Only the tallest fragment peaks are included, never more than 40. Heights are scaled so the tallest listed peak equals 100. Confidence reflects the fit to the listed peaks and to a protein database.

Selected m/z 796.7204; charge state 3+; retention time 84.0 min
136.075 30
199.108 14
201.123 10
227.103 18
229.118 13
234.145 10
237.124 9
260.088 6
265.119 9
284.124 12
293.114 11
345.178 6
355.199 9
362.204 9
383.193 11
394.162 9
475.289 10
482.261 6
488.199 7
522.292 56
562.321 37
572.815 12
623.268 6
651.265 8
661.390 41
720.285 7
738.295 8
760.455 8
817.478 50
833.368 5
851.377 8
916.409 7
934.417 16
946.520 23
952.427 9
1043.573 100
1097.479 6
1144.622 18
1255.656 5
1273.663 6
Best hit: LDSGDYSLTYETPEGVVSLQSK [secure, 99%]
PTMs: none | Formula: C104H162N24O40 | Intensity explained: 98% | Cleavages seen: 17 of 21 | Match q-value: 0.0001 | Measured neutral mass: 2387.139 Da | Order taken from the database: L1-D2, S3-D5, S21-K22
Peaks accounted for:
136.08	imm(Y)
199.11	int(TP)
201.12	a2+
227.10	int(PE)
229.12	b2+
234.15	y2+
237.12	int(TY-CO)
260.09	int(DSG)
265.12	int(TY)
284.12	int(PEG)
293.11	int(YE)
345.18	y3-NH3+
362.20	y3+
383.19	int(PEGV)
394.16	int(TYE)
475.29	y4+
482.26	int(PEGVV)
488.20	b5+
522.29	y10++
562.32	y5+
572.82	y11++
623.27	a6+
651.27	b6+
661.39	y6+
720.29	b7-H2O+
738.30	b7+
760.46	y7+
817.48	y8+
833.37	b8-H2O+
851.38	b8+
934.42	b9-H2O+
946.52	y9+
952.43	b9+
1043.57	y10+
1097.48	b10-H2O+
1144.62	y11+
1255.66	y12-H2O+
1273.66	y12+

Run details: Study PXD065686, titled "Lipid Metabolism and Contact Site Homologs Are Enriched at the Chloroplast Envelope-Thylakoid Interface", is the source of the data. The origin of the sample is Lathyrus oleraceus. Sample details: material: chloroplast membrane fraction; extract: sucrose gradient membrane fraction, in-gel tryptic digest. Proteolysis: trypsin. For these measurements the instrument was Orbitrap Eclipse.